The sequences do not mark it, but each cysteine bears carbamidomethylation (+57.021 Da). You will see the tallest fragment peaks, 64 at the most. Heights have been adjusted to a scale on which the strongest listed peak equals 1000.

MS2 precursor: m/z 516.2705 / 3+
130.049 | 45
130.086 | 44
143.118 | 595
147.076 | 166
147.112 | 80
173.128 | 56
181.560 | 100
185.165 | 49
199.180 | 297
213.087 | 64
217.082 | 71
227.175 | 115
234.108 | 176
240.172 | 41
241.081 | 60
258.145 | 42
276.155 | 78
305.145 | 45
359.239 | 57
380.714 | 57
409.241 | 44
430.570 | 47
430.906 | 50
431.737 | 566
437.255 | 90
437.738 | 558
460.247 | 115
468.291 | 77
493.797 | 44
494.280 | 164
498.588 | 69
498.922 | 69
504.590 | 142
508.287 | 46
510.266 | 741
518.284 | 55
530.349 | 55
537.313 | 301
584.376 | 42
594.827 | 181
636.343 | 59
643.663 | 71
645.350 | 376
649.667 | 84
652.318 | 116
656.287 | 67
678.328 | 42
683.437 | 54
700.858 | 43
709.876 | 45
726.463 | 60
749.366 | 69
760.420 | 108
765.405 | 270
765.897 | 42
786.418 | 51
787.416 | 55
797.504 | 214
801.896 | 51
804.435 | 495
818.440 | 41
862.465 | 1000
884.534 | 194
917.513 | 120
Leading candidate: QETDSLLNKIEEK, 0.99
Modifications: none
Theoretical neutral mass: 1545.7886 Da
Precursor error: +0.7 ppm
Matched intensity: 27%
Cleavages seen: 10 of 12
Organism: Mus musculus
Precursor neutral mass: 1545.790 Da
Residues the ladder does not order: N8-K9, I10-E11
Peak labels: y1-NH3 130.09, y1 147.11, b2-NH3 241.08, y2-H2O 258.15, y2 276.16, y6++ 380.71, y11+++ 430.57, y11+++ 13C 430.91, y7++ 437.26, y8++ 493.80, parent-H2O+++ 510.27, y4 518.28, y9++ 537.31, y10++ 594.83, y11-H2O++ 636.34, y11++ 645.35, b6-H2O 656.29, y12++ 709.88, y6 760.42

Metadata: Species sampled: Mus musculus. Immortalized mouse bone-marrow-derived macrophages were stimulated with hexa-acylated Kdo2-lipid A or tetra-acylated lipid IVa extracellularly, by transfection, or by Pam3CSK4 priming followed by transfection (non-canonical inflammasome stimulation), and profiled by label-free proteomics. These runs are a pilot comparing acyloxyacyl hydrolase (AOAH) knockout and wild-type macrophages under double stimulation with Kdo2-lipid A. The sample: strain: immortalized bone-marrow-derived macrophages (iBMDM); material: cells; genotype: wild type; treatment: Pam3CSK4 priming then transfected Kdo2-lipid A (double stimulation); time: 6 h priming then 24 h transfection. Protein cleavage by trypsin. Spectra were acquired by HCD fragmentation; the instrument was LTQ Orbitrap Elite.